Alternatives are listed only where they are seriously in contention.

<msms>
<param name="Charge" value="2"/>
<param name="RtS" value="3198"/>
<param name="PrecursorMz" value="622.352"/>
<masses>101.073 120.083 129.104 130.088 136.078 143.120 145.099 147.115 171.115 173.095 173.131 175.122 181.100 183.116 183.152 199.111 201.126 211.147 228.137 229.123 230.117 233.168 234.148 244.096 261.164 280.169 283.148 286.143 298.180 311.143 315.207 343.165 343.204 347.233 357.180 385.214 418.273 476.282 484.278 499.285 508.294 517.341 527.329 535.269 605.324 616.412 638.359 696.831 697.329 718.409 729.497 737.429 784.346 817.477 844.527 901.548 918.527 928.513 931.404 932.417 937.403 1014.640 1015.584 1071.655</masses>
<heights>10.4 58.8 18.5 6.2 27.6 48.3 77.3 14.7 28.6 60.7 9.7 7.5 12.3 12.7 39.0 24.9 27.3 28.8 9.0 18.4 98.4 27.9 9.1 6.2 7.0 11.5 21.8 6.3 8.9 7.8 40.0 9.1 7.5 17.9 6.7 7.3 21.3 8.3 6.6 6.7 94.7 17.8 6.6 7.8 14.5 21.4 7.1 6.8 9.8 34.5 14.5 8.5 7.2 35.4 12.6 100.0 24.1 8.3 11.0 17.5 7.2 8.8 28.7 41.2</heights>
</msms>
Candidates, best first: {"LDPTVLEEISK": "99%"}
Formula: C55H94N12O20
Matched intensity: 26%
Bond coverage: 9 of 10
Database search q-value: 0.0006
Protein: Lipid II isoglutaminyl synthase (glutamine-hydrolyzing) subunit MurT (murT, A0A1D2LSK5)
Observed mass: 1242.689 Da
Residues the ladder does not order: L1-D2
Annotated peaks: 129.104 = y1-H2O; 130.088 = y1-NH3; 147.115 = y1; 201.126 = a2; 229.123 = b2; 234.148 = y2; 298.180 = a3; 347.233 = y3; 476.282 = y4; 499.285 = y9-H2O^2+; 508.294 = y9^2+; 605.324 = y5; 718.409 = y6; 817.477 = y7; 918.527 = y8; 1015.584 = y9
Further peaks fit a co-eluting peptide: TAGIGDIVVATVK [z=2] - 173.095 = b2; 230.117 = b3; 343.204 = b4; 418.273 = y4; 517.341 = y5; 616.412 = y6; 729.497 = y7; 844.527 = y8; 901.548 = y9; 1014.640 = y10; 1071.655 = y11

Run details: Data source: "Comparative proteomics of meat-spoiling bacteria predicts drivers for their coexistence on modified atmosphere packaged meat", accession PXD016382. The sample: material: bacterial cells; medium: meat simulation medium; time: exponential growth phase. Digestion enzyme: trypsin. Spectra were acquired by HCD fragmentation; the instrument was Q Exactive HF-X.